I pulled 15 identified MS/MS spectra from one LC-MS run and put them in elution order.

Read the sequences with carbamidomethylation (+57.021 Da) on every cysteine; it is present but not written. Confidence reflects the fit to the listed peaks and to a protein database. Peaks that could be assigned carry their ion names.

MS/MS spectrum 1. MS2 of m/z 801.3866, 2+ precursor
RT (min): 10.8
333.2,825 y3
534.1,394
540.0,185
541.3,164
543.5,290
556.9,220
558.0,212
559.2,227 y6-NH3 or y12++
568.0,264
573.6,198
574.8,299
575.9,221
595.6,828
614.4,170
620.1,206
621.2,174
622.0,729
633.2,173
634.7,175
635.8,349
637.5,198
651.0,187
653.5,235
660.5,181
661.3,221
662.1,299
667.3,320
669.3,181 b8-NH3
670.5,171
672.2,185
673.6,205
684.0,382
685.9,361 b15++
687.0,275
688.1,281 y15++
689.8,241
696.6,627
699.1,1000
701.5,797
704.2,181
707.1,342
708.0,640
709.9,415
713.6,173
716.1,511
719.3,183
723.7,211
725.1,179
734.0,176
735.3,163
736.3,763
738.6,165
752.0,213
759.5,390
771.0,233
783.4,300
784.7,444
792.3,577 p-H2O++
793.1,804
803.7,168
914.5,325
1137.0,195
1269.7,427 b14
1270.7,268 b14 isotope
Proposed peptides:
* ARDAAGSGDKPGADTGR	very likely

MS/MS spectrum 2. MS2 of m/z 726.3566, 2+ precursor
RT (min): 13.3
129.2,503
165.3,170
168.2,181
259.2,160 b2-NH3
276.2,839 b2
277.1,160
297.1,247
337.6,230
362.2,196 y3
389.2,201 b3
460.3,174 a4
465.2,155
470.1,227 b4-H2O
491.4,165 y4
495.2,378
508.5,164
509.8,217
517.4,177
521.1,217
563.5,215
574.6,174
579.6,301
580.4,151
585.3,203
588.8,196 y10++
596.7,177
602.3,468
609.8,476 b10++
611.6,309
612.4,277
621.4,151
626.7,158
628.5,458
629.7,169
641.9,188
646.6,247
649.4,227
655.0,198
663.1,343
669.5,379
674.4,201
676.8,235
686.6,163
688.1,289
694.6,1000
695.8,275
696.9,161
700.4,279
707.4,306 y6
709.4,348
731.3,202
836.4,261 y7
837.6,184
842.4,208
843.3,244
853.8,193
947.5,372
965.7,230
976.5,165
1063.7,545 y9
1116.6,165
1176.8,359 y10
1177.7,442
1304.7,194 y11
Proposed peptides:
* M(ox)QLVQESEEKKS	near certain

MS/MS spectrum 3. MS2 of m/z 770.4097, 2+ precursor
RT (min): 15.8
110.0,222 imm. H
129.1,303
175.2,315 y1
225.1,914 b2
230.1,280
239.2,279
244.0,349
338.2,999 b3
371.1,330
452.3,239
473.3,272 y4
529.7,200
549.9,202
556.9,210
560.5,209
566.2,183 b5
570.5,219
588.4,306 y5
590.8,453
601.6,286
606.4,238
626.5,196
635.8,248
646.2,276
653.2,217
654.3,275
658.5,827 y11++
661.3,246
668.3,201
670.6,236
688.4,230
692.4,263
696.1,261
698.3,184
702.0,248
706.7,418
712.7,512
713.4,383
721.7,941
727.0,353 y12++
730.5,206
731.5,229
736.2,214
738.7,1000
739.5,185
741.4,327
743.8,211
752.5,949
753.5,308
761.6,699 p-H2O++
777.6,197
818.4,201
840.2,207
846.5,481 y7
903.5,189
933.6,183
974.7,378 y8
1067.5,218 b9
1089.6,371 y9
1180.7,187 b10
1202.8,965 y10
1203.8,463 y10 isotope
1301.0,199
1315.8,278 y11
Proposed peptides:
* SHIIDKEEDIGKR	near certain

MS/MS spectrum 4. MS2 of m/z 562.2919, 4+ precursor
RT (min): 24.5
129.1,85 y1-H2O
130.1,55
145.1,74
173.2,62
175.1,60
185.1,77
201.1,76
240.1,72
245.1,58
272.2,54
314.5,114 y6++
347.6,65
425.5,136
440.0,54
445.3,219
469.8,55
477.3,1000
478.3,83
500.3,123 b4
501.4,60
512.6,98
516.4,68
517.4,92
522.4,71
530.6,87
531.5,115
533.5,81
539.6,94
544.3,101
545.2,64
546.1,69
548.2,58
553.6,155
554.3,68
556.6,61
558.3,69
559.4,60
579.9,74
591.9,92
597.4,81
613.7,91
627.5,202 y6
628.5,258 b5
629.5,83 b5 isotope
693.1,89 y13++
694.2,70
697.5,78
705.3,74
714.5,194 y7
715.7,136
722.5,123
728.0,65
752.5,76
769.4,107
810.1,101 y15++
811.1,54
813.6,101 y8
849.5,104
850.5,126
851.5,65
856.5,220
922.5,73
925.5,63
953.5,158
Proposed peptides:
* TRELQSM(ox)ADQEQVSPAAIKK	near certain

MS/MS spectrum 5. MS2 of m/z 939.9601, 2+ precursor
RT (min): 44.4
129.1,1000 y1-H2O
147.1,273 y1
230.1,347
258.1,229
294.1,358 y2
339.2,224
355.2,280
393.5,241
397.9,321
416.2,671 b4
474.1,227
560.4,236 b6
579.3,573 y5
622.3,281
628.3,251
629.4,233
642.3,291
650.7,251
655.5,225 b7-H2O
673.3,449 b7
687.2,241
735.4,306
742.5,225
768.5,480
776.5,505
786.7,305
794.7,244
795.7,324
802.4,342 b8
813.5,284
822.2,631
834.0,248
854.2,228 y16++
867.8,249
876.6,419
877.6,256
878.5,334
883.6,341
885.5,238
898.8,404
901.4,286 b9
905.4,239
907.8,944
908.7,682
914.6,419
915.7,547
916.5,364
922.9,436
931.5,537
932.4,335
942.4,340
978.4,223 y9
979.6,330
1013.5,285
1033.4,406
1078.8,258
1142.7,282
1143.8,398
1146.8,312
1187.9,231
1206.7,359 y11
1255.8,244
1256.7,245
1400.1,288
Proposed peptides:
* GDKDGSLEVTGQLGEVM(ox)K	near certain

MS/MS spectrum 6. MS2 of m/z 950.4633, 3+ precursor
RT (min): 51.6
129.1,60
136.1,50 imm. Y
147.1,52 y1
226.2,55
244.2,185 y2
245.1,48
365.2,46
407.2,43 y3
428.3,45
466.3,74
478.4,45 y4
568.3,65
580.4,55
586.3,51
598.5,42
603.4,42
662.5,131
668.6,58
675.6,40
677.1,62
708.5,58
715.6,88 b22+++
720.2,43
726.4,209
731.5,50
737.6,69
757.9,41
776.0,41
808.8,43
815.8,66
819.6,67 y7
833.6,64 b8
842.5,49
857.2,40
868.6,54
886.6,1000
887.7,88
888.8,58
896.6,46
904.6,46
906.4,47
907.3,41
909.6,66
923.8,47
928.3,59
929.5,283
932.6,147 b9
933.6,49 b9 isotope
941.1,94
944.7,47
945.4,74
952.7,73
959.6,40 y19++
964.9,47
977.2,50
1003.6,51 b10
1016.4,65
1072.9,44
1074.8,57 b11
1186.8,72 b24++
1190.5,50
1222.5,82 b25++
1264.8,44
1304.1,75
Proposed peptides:
* KEGGQYGLVAACAAGGQGHAM(ox)IVEAYPK	near certain

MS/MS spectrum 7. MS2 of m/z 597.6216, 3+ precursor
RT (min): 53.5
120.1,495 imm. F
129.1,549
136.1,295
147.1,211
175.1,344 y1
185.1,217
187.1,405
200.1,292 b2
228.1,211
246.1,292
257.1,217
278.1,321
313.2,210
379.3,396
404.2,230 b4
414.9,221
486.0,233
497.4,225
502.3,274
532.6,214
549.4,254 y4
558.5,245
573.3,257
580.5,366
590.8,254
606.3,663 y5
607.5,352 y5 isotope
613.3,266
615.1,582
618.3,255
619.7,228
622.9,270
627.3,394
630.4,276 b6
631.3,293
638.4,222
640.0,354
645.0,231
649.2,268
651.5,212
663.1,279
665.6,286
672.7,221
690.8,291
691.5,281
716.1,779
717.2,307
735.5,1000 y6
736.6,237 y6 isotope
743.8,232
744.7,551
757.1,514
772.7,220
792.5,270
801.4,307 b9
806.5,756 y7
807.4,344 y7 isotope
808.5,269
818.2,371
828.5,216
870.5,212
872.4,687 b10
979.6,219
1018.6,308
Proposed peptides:
* AQGM(ox)PEGGGALAEGFQVR	near certain

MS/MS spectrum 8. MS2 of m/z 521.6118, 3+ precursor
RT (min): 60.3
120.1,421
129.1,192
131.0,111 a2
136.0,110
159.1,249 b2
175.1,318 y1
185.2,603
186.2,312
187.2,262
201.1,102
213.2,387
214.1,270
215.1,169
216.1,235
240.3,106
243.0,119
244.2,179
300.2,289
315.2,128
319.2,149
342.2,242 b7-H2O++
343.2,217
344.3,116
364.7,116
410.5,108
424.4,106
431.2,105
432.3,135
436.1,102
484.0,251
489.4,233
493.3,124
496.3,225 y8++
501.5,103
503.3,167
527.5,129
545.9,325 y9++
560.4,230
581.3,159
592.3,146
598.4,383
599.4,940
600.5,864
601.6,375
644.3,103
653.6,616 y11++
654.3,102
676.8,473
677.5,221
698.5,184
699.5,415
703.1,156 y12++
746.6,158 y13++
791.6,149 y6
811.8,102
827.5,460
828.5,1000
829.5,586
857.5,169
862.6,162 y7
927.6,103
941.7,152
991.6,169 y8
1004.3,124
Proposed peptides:
* ASVSQVEADLKM(ox)LR	near certain

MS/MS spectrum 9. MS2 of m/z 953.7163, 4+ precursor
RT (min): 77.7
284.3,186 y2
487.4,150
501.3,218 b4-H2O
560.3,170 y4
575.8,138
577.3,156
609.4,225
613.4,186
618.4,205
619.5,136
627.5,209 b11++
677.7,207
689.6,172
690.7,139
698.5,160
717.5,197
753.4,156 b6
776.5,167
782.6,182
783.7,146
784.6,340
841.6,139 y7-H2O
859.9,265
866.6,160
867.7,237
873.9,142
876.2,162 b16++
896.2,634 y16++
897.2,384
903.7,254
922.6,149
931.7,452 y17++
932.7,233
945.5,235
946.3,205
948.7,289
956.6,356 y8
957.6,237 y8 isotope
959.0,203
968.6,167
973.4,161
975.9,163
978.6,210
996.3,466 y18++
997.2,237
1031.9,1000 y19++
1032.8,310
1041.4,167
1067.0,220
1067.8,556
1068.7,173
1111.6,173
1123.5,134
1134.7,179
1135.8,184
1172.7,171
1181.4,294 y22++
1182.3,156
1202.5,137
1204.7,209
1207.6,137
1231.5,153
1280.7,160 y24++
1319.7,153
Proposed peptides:
* EM(ox)IESM(ox)KEGSVVVDLAAEAGGNFETTKPGELYIHK	near certain

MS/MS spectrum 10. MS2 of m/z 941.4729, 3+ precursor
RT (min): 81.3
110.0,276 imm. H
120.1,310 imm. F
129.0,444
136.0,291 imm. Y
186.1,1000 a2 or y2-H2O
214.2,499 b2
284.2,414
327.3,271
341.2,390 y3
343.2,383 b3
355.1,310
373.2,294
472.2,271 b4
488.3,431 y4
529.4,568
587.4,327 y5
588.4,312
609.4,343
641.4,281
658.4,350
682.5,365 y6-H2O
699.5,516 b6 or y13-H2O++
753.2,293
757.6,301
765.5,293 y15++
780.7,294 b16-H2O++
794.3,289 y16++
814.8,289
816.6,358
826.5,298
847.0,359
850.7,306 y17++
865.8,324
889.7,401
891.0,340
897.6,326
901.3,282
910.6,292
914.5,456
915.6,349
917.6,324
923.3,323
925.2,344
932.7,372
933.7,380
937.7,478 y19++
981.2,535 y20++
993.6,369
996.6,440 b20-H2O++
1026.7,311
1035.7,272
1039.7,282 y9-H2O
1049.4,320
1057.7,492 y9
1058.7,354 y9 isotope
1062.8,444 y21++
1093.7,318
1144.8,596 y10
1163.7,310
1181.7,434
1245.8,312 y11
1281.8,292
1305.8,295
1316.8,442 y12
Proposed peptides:
* NVEENLYSSSLGGGVATSPM(ox)LIVFHGK	near certain

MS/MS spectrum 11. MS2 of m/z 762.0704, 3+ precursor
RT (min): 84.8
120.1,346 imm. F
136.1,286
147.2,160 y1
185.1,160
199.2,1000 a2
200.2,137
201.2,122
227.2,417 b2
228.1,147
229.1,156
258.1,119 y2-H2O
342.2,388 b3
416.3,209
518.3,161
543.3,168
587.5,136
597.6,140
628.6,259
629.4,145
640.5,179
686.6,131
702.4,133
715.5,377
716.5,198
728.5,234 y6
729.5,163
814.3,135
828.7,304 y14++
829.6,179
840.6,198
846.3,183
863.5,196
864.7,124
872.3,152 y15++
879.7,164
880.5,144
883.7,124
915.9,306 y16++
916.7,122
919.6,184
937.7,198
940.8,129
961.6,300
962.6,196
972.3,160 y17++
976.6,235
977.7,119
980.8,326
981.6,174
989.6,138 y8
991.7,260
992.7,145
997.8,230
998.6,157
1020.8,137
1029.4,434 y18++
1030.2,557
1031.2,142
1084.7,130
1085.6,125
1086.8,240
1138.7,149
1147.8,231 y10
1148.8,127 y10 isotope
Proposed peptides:
* ILDLSSTFLM(ox)GTNFPNKIEK	near certain

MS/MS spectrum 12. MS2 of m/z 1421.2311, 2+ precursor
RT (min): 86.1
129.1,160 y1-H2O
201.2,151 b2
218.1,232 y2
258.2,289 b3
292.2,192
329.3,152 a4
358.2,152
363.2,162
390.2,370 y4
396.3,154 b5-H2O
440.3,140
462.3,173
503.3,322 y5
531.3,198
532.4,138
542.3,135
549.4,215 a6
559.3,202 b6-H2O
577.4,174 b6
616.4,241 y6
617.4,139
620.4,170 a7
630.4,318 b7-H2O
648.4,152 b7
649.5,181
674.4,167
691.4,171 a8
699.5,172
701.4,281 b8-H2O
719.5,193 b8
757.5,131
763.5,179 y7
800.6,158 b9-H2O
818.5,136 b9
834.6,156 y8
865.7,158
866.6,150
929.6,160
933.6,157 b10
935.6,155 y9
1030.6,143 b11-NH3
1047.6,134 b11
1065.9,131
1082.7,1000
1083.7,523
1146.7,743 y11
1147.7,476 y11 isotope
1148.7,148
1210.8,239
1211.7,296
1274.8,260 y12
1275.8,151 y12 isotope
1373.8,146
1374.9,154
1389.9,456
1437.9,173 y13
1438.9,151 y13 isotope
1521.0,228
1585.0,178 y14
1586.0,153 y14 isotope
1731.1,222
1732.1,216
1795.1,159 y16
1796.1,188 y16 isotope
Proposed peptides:
* SLGVGYAAVDNPIFYKPNTAM(ox)LLGDAK	near certain

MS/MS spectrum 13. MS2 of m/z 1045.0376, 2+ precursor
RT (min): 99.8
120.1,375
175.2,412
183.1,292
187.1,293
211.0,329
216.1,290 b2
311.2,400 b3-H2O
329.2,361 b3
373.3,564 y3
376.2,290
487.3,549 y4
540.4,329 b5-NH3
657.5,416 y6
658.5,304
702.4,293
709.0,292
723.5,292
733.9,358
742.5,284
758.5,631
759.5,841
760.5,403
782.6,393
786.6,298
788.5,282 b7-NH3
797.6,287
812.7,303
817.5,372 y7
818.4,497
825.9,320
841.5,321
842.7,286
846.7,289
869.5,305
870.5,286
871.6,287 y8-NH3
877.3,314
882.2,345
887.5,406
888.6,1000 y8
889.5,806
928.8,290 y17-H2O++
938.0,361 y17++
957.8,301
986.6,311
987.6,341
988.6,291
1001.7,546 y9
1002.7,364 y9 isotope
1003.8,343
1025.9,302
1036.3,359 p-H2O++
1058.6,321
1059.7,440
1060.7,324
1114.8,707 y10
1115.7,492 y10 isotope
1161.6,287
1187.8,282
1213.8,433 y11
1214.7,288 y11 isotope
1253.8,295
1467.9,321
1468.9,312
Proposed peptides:
* QSILDM(ox)TAVLLACGINPEK	near certain

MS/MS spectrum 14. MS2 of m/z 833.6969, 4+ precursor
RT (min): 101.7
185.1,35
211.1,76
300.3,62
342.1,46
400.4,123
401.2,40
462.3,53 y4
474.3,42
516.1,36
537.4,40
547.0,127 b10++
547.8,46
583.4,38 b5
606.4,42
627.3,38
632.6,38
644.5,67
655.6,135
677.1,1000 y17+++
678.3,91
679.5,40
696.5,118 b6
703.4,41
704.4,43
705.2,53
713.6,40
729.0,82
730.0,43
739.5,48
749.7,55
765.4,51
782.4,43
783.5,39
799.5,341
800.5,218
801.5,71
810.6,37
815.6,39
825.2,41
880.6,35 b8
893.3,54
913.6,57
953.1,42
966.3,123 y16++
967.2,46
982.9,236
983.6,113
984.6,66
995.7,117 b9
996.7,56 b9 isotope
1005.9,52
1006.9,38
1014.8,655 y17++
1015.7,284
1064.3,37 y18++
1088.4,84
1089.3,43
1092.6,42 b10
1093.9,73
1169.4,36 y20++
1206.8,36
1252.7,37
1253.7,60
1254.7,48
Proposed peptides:
* LVNQQLLADPLVPPQLTIKDFYM(ox)TDSISR	very likely

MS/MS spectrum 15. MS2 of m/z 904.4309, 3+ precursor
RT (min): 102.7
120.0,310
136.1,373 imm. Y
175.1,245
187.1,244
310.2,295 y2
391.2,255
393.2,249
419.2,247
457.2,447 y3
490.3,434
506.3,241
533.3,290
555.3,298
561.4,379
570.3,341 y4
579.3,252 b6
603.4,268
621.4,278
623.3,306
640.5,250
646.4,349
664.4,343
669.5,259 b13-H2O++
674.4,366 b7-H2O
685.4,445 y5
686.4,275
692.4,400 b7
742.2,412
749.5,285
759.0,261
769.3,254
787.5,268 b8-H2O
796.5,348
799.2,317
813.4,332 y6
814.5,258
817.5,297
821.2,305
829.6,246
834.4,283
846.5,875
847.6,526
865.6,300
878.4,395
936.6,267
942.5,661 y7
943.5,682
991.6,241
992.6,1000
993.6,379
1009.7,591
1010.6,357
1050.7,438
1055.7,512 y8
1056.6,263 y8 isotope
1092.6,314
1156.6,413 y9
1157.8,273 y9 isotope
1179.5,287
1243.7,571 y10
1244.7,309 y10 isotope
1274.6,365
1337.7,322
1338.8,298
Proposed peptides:
* AADGTYILNGDYTLSTLEQDIM(ox)YK	very likely

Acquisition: The peptides come from proteins digested with trypsin. Acquisition instrument: Orbitrap Eclipse. Expect fragment mass errors of up to 0.5 m/z.